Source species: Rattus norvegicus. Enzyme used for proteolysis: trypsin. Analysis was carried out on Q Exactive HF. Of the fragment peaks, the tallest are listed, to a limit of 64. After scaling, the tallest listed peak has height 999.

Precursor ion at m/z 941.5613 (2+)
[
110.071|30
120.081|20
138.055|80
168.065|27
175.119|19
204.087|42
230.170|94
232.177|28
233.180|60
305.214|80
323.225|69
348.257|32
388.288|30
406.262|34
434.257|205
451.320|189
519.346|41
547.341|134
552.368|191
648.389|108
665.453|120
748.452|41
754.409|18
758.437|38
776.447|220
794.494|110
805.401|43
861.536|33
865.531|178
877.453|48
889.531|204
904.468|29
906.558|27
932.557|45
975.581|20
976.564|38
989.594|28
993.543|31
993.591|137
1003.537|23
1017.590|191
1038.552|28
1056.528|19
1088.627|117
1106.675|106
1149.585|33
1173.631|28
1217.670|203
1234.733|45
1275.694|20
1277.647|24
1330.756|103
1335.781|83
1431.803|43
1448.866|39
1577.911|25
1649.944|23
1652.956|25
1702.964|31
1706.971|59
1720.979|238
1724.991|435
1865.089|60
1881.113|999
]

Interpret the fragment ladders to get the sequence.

The neutral mass is 1881.108 Da for the 2+ precursor at m/z 941.5613.

In the y series, reading runs from the C-terminus and begins at water plus a proton (19.018):
y1 451.320: +432.302 = K(+304.21)
y2 552.368: +101.048 = T
y3 665.453: +113.085 = L/I
y4 794.494: +129.041 = E
y5 865.531: +71.037 = A
y6 993.591: +128.060 = Q
y7 1106.675: +113.084 = L/I
y8 1234.733: +128.058 = Q
y9 1335.781: +101.048 = T
y10 1448.866: +113.085 = L/I
Last y -> MH+ (whole peptide): 433.25 = E with the terminal +304.21

b-ion series, N-terminus onward, starting at 1.007 (a proton):
b1 434.257: +433.250 = E with the terminal +304.21
b2 547.341: +113.084 = L/I
b3 648.389: +101.048 = T
b4 776.447: +128.058 = Q
b5 889.531: +113.084 = L/I
b6 1017.590: +128.059 = Q
b7 1088.627: +71.037 = A
b8 1217.670: +129.043 = E
b9 1330.756: +113.086 = L/I
b10 1431.803: +101.047 = T
From the last b ion up to MH+ less water: 432.30 = K(+304.21)

The matching peptide is [+304.2071]-EITQLQAEITK[+304.2071]; 1881.107 Da is its calculated mass. The masses do not tell L from I, so that choice is not read from the ladders.

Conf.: 99%
Peak annotations: 305.214 = intact tag, 406.262 = a1, 434.257 = b1, 451.320 = y1, 519.346 = a2, 547.341 = b2, 552.368 = y2, 648.389 = b3, 665.453 = y3, 748.452 = a4, 758.437 = b4-18, 776.447 = b4, 794.494 = y4, 861.536 = a5, 865.531 = y5, 889.531 = b5, 932.557 = precursor-18^2+, 975.581 = y6-18, 976.564 = y6-17, 989.594 = a6, 993.591 = y6, 1017.590 = b6, 1088.627 = b7, 1106.675 = y7, 1217.670 = b8, 1234.733 = y8, 1330.756 = b9, 1335.781 = y9, 1431.803 = b10, 1448.866 = y10